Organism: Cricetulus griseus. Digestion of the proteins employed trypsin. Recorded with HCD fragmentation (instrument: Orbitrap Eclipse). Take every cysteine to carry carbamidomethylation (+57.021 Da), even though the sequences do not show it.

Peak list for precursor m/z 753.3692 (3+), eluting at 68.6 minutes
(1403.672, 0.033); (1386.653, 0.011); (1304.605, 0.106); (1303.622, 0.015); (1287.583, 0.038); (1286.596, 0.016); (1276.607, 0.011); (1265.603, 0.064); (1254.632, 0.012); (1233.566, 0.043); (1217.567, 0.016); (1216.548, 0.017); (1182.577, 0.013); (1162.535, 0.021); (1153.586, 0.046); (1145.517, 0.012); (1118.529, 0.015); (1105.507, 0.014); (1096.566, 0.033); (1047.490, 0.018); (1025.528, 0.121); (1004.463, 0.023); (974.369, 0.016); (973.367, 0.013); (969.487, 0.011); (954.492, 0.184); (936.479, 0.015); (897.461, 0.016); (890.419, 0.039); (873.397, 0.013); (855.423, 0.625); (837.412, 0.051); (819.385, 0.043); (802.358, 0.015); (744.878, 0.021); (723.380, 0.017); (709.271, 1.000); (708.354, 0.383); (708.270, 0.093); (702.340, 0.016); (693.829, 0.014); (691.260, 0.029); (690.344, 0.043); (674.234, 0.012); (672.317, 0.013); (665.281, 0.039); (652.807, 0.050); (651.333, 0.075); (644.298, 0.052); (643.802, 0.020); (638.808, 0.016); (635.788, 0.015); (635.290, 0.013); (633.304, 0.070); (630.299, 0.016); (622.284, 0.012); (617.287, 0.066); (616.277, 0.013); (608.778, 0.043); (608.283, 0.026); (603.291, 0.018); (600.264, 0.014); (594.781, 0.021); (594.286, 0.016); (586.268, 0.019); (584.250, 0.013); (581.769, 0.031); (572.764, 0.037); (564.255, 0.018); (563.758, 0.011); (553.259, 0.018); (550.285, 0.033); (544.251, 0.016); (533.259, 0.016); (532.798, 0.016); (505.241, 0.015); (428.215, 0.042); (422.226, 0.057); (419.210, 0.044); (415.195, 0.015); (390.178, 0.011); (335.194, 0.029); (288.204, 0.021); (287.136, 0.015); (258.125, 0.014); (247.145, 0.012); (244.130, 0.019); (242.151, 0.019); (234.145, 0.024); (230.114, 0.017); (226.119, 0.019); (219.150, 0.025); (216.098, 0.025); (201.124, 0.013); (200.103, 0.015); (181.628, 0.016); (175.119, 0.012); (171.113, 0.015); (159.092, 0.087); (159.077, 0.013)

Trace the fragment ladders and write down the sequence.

For precursor m/z 753.3692 and charge 3+: neutral mass 2257.086 Da.

Reading the y ions from the C-terminus, with water plus a proton (19.018) as the start:
y2 234.145: +215.127 = perhaps K + S (order unknown)
y3 335.194: +101.049 = T
y4 422.226: +87.032 = S
y5 550.285: +128.059 = Q
y6 651.333: +101.048 = T
y7 708.354: +57.021 = G
y8 855.423: +147.069 = F
y9 954.492: +99.069 = V
y10 1025.528: +71.036 = A
y11 1096.566: +71.038 = A
y12 1153.586: +57.020 = G
y13 1254.632: +101.046 = T
Gap between the last y ion and the whole peptide (MH+): 1003.46 = residues left unassigned

Start at 1.007 (a proton) and follow the b series from the N-terminus:
b2 244.130: +243.123 = perhaps D + K, or R + S (order unknown)
b4 505.241: +261.111 = perhaps F + N (order unknown)
b5 633.304: +128.063 = Q
b6 819.385: +186.081 = W
b7 890.419: +71.034 = A
b8 1004.463: +114.044 = N
b9 1105.507: +101.044 = T
b10 1162.535: +57.028 = G
b11 1233.566: +71.031 = A
b12 1304.605: +71.039 = A
b13 1403.672: +99.067 = V

Reading, N- to C-terminus: <gap 243.123><gap 261.111>QWANTGAAVFGTQST<gap 215.127> (unresolved stretches are given as masses).

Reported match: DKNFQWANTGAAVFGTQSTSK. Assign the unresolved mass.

The gap of 243.123 is DK, calculated 243.122.
The gap of 261.111 is NF, calculated 261.111.
The gap of 215.127 is SK, calculated 215.127.
Total: 2257.076 Da calculated, 2257.086 Da from the precursor.

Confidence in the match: secure
Identified fragments:
TG internal 159.077
AV internal 171.113
GAA internal 200.103
NT internal 216.098
VF-CO internal 219.150
b2-H2O 226.119
TQ internal 230.114
y2 234.145
AAV internal 242.151
b2 244.130
VF internal 247.145
WA internal 258.125
ANT internal 287.136
y3 335.194
NFQ internal 390.178
y8-H2O^2 419.210
y4 422.226
y8^2 428.215
b4 505.241
y5-NH3 533.259
b9-H2O^2 544.251
y5 550.285
b9^2 553.259
b10-H2O^2 572.764
b10^2 581.769
b11-H2O^2 608.283
b11-NH3^2 608.778
b5-NH3 616.277
b11^2 617.287
b5 633.304
b12-H2O^2 643.802
b12-NH3^2 644.298
y6 651.333
b12^2 652.807
y7-H2O 690.344
b13-NH3^2 693.829
b13^2 702.340
y7 708.354
b6-NH3 802.358
b6 819.385
y8-H2O 837.412
y8 855.423
b7-NH3 873.397
b7 890.419
y9-H2O 936.479
y9 954.492
b8 1004.463
y10 1025.528
b20-H2O^2 1047.490
y11 1096.566
b9 1105.507
y12 1153.586
b10 1162.535
b11-NH3 1216.548
b11 1233.566
y13 1254.632
a12 1276.607
b12-H2O 1286.596
b12-NH3 1287.583
b12 1304.605
b13-NH3 1386.653
b13 1403.672